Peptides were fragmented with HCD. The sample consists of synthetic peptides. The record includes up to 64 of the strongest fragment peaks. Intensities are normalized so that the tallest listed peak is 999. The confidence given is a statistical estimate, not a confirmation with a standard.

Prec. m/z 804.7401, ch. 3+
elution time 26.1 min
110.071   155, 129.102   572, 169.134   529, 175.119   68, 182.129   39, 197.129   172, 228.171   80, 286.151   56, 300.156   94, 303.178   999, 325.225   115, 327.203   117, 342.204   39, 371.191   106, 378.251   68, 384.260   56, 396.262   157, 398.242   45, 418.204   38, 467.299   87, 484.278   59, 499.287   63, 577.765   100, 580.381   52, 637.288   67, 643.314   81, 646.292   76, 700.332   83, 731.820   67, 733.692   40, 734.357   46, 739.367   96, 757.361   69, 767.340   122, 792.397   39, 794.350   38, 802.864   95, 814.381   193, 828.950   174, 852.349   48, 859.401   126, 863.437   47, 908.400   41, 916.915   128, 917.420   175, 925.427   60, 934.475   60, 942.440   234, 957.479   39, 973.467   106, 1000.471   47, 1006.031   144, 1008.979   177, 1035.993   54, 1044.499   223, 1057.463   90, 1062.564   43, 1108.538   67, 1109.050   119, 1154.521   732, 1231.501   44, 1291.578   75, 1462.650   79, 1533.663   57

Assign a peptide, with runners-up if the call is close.
1) PVKAALDLAAGNHPDQGGGPGADQR (0.99)

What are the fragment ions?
{"immonium H": 110.07, "a2": 169.13, "y1": 175.12, "b2": 197.13, "VK internal": 228.17, "y2-NH3": 286.15, "ALD internal": 300.16, "y2": 303.18, "b3": 325.23, "LDL internal": 342.20, "AALD internal": 371.19, "b4-H2O": 378.25, "KAAL internal": 384.26, "b4": 396.26, "y3": 418.20, "b5": 467.30, "y12²⁺": 577.77, "b6": 580.38, "y13-H2O²⁺": 637.29, "y6": 643.31, "y13²⁺": 646.29, "y7": 700.33, "y15²⁺": 731.82, "y23³⁺": 739.37, "y8": 757.36, "y16²⁺": 767.34, "y17-NH3²⁺": 794.35, "y17²⁺": 802.86, "y9": 814.38, "y18²⁺": 859.40, "y19-NH3²⁺": 908.40, "y19²⁺": 916.92, "y19²⁺ isotope": 917.42, "y10-NH3": 925.43, "y10": 942.44, "y20²⁺": 973.47, "y21-NH3²⁺": 1000.47, "y21²⁺": 1008.98, "y22-NH3²⁺": 1035.99, "y22²⁺": 1044.50, "y11": 1057.46, "y23²⁺": 1108.54, "y23²⁺ isotope": 1109.05, "y12": 1154.52, "y13": 1291.58, "y15": 1462.65, "y16": 1533.66}